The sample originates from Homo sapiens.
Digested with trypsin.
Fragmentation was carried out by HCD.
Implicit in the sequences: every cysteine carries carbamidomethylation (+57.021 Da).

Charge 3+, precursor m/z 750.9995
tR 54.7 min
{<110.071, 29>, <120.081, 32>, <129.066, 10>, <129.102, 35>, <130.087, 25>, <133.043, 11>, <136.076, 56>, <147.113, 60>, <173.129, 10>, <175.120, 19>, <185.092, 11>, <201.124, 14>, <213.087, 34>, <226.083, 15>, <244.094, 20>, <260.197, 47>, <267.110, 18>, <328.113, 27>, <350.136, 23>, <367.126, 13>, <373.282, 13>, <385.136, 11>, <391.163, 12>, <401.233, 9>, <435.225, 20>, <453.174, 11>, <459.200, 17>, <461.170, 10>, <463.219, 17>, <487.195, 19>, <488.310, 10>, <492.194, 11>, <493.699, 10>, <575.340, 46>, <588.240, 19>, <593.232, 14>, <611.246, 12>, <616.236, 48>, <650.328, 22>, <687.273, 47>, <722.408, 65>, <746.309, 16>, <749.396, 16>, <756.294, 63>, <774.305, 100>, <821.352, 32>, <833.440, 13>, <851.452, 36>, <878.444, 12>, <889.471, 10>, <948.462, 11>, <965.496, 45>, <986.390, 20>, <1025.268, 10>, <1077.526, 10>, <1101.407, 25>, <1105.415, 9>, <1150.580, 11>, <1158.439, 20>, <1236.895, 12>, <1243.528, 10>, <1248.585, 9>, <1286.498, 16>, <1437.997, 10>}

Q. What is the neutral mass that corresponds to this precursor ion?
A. It comes to 2249.977 Da, via (m/z − 1.00728) × 3.

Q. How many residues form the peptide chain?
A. Number of residues: 20.

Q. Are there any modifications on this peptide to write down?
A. Yes, report deamidation on N10.

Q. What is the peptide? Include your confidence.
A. YGEHEASPDN[+0.9840]GQNEFSDIIK
Match probability: 99%

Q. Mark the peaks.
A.
110.071 Imm-H
120.081 Imm-F
129.102 y1-H2O
130.087 y1-NH3
136.076 Imm-Y
147.113 y1
185.092 int SP
213.087 int PD
226.083 int NE-H2O
244.094 int NE
260.197 y2
267.110 int EH
328.113 int PDN[+0.9840]
350.136 b3
373.282 y3
385.136 int PDN[+0.9840]G
391.163 int NEF
453.174 int GEHE
459.200 a4
463.219 int FSDI
487.195 b4
488.310 y4
493.699 b9²⁺
575.340 y5
588.240 a5
616.236 b5
687.273 b6
722.408 y6
746.309 a7
756.294 b7-H2O
774.305 b7
833.440 y7-H2O
851.452 y7
948.462 y8-NH3
965.496 y8
986.390 b9
1101.407 b10
1150.580 y10
1158.439 b11
1248.585 y11-NH3
1286.498 b12

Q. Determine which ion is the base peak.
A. At m/z 774.305: b7, corresponding to the first 7 residues (YGEHEAS), charge 1+.

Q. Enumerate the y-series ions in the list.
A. y1, y2, y3, y4, y5, y6, y7, y8 and y10.

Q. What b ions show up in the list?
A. b3, b4, b5, b6, b7, b9, b10, b11 and b12.